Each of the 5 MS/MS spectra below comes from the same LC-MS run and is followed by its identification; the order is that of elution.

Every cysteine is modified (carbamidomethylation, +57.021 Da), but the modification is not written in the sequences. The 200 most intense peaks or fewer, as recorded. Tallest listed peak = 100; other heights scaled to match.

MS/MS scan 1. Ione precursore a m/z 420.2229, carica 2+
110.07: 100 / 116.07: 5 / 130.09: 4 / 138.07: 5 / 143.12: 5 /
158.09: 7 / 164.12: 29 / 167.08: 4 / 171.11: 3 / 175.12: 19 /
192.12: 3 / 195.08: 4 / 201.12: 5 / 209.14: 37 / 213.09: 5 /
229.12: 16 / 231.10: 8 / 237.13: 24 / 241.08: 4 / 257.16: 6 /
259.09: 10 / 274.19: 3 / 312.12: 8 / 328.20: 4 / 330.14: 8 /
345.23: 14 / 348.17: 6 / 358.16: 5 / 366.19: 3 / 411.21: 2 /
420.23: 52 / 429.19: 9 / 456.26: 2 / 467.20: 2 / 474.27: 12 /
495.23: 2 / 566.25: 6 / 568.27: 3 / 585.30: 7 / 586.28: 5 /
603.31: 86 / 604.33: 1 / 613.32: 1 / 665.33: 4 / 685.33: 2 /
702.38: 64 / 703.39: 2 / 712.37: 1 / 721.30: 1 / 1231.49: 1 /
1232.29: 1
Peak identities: y1 175.12 | y2 274.19 | y3 345.23 | y4 474.27 | y5 603.31 | y6 702.38 | b2 237.13 | b4 495.23 | b5 566.25 | b6 665.33 | y2-NH3 257.16 | y3-NH3 328.20 | y4-H2O 456.26 | y5-H2O 585.30 | y5-NH3 586.28 | b3-H2O 348.17 | a2 209.14 | precursor^2 420.23 | AV internal 171.11 | VE internal 229.12 | EE-CO internal 231.10 | EE-H2O internal 241.08 | EE internal 259.09 | H immonium 110.07
Hits:
* HVEEAVR (0.99)
Formula: C35H58N12O12
Intensity explained: 80%
Precursor neutral mass: 838.431 Da
Order not fixed by the main ion series: none

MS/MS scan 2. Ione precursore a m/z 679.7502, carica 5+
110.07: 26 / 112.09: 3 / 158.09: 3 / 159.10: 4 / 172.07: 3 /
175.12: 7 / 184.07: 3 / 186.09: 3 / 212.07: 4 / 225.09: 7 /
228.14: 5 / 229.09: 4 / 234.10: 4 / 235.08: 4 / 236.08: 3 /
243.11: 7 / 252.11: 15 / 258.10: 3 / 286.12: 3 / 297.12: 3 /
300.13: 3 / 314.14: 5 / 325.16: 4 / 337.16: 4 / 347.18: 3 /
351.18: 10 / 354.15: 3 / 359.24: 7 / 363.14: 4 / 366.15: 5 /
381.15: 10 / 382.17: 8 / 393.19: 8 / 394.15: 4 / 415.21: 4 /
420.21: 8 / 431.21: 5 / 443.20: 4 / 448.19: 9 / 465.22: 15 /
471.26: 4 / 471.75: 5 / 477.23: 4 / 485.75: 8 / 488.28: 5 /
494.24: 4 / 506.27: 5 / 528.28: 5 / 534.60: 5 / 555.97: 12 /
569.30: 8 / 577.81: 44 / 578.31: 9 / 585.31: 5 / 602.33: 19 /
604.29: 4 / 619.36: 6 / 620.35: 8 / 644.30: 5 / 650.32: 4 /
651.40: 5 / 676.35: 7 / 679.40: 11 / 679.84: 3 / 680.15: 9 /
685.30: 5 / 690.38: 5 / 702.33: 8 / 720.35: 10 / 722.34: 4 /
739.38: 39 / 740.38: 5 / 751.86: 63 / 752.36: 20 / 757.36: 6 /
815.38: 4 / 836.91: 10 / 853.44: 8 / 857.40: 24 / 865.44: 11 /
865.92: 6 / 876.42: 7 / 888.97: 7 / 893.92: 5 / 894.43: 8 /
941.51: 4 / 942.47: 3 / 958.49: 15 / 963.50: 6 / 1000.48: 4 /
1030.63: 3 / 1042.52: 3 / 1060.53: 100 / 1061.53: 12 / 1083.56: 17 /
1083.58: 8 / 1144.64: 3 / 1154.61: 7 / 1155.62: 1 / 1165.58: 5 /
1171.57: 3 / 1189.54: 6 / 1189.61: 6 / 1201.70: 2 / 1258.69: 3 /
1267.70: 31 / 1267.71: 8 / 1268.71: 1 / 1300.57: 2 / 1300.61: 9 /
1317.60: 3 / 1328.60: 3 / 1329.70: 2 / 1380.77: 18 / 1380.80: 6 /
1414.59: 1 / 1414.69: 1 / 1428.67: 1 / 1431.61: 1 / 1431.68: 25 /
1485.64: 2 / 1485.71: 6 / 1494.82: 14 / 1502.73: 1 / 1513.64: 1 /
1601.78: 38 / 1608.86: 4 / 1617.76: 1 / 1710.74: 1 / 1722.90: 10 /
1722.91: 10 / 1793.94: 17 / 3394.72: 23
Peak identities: y1 175.12 | y3 359.24 | y4 488.28 | y5 602.33 | y6 739.38 | y9 1060.53 | y11 1317.60 | y12 1431.68 | y13 1502.73 | y13^2 751.86 | y14 1601.78 | y14^3 534.60 | y15^2 836.91 | y17^2 893.92 | b3 351.18 | b4 465.22 | b7 720.35 | b8 857.40 | b9^2 485.75 | b10 1083.56 | b11 1154.61 | b11^2 577.81 | b12 1267.70 | b13 1380.77 | b14 1494.82 | b15 1608.86 | b16^3 555.97 | b17 1722.90 | b18 1793.94 | y1-NH3 158.09 | y4-NH3 471.26 | y5-NH3 585.31 | y6-NH3 722.34 | y9-H2O 1042.52 | y10-H2O 1171.57 | y11-NH3 1300.61 | y11-H2O^2 650.32 | y13-NH3 1485.71 | y25-NH3^2 1329.70 | b4-NH3 448.19 | b7-H2O 702.33 | b8-H2O^2 420.21 | b9-NH3^2 477.23 | b11-NH3^2 569.30 | b17-NH3^2 853.44 | b18-NH3^2 888.97 | precursor-NH3^5 676.35 | precursor 3394.72 | NG internal 172.07 | AN internal 186.09 | LN internal 228.14 | NQ internal 243.11 | NH internal 252.11 | NGGA internal 300.13 | NHN internal 366.15 | PGTH internal 393.19 | HNEI internal 494.24 | PGTHI internal 506.27 | PGTHIL internal 619.36 | H immonium 110.07 | R-NH3 immonium 112.09 | b11^2 13C 578.31 | y13^2 13C 752.36 | y9 13C 1061.53 | b11 13C 1155.62 | b12 13C 1268.71
Hits:
* VNHNPGTHILALLNNGGAVANQEPSHHNEIAR (0.99)
Formula: C144H228N50O46
Intensity explained: 72%
Precursor neutral mass: 3393.715 Da
Order not fixed by the main ion series: V1-H3, P5-T7, Q22-E23, P24-H26, I30-A31

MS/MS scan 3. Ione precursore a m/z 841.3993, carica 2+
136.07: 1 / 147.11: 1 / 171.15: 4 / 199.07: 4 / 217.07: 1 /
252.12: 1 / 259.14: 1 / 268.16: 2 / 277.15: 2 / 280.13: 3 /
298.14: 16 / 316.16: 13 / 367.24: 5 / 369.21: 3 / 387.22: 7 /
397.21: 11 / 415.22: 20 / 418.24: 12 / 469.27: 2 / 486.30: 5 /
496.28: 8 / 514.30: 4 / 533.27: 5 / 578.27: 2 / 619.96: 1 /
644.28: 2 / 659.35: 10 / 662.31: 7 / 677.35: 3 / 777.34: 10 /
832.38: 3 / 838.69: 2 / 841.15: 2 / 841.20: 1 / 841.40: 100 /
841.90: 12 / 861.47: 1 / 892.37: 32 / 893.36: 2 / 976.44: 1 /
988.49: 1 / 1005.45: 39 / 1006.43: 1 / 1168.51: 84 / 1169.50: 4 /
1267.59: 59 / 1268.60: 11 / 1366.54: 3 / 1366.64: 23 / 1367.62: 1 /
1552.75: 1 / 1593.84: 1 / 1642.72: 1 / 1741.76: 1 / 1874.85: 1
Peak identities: y4 418.24 | y5 533.27 | y6 662.31 | y7 777.34 | y8 892.37 | y9 1005.45 | y10 1168.51 | y11 1267.59 | y12 1366.64 | y14 1552.75 | b3 316.16 | b4 415.22 | b5 514.30 | b6 677.35 | y2-NH3 259.14 | b2-H2O 199.07 | b3-H2O 298.14 | b4-H2O 397.21 | b5-H2O 496.28 | b6-H2O 659.35 | precursor-H2O^2 832.38 | precursor^2 841.40 | YL internal 277.15 | precursor^2 13C 841.90 | y8 13C 893.36 | y11 13C 1268.60
Hits:
* ESVVVYLDDEDAATR (0.99)
Formula: C71H112N18O29
Intensity explained: 88%
Precursor neutral mass: 1680.784 Da
Order not fixed by the main ion series: S2-V3, A12-R15

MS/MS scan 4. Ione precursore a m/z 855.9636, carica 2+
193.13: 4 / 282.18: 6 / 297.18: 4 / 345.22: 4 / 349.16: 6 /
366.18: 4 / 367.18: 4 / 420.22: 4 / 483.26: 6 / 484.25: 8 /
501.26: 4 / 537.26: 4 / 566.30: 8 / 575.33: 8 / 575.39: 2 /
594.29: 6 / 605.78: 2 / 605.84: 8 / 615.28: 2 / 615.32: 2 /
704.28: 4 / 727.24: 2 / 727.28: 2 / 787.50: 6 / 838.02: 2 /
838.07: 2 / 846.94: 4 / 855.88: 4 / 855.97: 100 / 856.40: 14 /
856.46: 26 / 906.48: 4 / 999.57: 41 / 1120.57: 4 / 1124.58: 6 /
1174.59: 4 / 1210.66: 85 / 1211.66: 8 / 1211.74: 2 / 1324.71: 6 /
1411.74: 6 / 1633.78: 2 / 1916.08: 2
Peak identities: y3 345.22 | y5 575.33 | y7 787.50 | y9 999.57 | y11 1210.66 | y11^2 605.84 | y12 1324.71 | y13 1411.74 | b5 501.26 | b3-H2O 282.18 | b5-H2O 483.26 | b5-NH3 484.25 | precursor-H2O^2 846.94 | precursor^2 855.97 | y11 13C 1211.66
Hits:
* ISVSNPNPDIVMVGIR (0.90)
Formula: C74H127N21O23S
Intensity explained: 69%
Precursor neutral mass: 1709.913 Da
Order not fixed by the main ion series: I1-V3, P6-N7, P8-D9, I10-V11, M12-V13, G14-R16

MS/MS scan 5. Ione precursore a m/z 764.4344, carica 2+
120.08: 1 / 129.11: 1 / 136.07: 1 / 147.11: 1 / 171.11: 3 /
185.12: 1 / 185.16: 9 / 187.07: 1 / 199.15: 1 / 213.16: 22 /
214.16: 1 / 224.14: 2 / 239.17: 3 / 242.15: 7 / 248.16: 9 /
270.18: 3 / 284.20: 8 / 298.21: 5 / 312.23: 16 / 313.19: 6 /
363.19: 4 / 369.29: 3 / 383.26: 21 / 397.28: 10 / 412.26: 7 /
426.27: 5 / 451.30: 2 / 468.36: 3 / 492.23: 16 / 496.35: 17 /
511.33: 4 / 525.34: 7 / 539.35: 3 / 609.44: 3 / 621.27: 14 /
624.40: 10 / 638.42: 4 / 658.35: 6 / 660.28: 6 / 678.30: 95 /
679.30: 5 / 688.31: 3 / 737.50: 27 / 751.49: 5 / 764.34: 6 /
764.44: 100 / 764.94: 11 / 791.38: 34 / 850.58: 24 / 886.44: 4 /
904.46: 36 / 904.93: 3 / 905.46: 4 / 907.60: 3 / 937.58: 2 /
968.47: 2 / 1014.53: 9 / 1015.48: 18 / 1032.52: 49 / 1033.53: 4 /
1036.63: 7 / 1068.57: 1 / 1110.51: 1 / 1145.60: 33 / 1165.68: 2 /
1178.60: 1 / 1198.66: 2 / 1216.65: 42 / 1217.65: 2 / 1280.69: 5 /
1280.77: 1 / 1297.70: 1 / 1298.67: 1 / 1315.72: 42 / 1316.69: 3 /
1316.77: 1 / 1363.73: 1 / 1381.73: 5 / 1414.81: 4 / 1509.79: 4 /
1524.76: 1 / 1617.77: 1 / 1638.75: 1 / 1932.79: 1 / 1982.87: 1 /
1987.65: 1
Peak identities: y1 147.11 | y2 248.16 | y3 363.19 | y4 492.23 | y5 621.27 | y6 678.30 | y7 791.38 | y8 904.46 | y9 1032.52 | y10 1145.60 | y11 1216.65 | y12 1315.72 | y12^2 658.35 | b2 213.16 | b3 312.23 | b4 383.26 | b5 496.35 | b6 624.40 | b7 737.50 | b8 850.58 | b9 907.60 | b10 1036.63 | b11 1165.68 | b12 1280.69 | b13 1381.73 | y6-H2O 660.28 | y8-H2O 886.44 | y9-H2O 1014.53 | y9-NH3 1015.48 | y12-H2O 1297.70 | y12-NH3 1298.67 | b13-H2O 1363.73 | a2 185.16 | a5 468.36 | VA internal 171.11 | VVA internal 270.18 | VAL internal 284.20 | VALQ internal 412.26 | ALQI internal 426.27 | b2 13C 214.16 | y6 13C 679.30 | y8 13C 905.46 | y9 13C 1033.53 | y11 13C 1217.65
Hits:
* IVVALQILGEEDTK (0.99)
Formula: C68H118N16O23
Intensity explained: 74%
Precursor neutral mass: 1526.854 Da
Order not fixed by the main ion series: I1-V2

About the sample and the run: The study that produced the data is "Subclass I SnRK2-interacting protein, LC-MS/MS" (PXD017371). Sample organism: Arabidopsis thaliana. Sample details: material: seedlings, GFP immunoprecipitate; extract: anti-GFP co-immunoprecipitation. Protease: trypsin. Instrument of acquisition: TripleTOF 5600.